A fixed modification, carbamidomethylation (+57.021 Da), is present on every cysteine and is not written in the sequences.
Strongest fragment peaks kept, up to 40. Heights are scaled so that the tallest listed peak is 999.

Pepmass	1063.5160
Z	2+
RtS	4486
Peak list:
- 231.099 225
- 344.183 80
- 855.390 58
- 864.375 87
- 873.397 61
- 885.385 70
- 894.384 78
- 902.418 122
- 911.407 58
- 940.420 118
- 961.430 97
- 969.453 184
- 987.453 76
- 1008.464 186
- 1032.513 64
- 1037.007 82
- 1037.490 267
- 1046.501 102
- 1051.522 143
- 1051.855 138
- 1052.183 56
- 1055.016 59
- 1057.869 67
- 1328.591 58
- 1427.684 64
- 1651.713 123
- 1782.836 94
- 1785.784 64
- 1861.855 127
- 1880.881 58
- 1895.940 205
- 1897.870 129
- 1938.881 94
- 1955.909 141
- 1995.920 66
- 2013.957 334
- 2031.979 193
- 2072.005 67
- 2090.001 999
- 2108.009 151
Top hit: DIWPSSDEVAEVVANAVLPD - tentative, 55%; or something unlisted - tentative, 45%
Neutral mass: 2125.017 Da
Peak annotations: y2 (231.099); y3 (344.183); b12 (1328.591); b13 (1427.684); b17 (1782.836); b18 (1895.940); y18-NH3 (1880.881); prec-NH3 2+ (1055.016)

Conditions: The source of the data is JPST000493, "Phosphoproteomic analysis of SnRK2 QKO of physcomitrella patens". The sample: organism: Physcomitrella patens. Proteins were subjected to digestion with trypsin. Measurements were performed with TripleTOF 5600 as the instrument.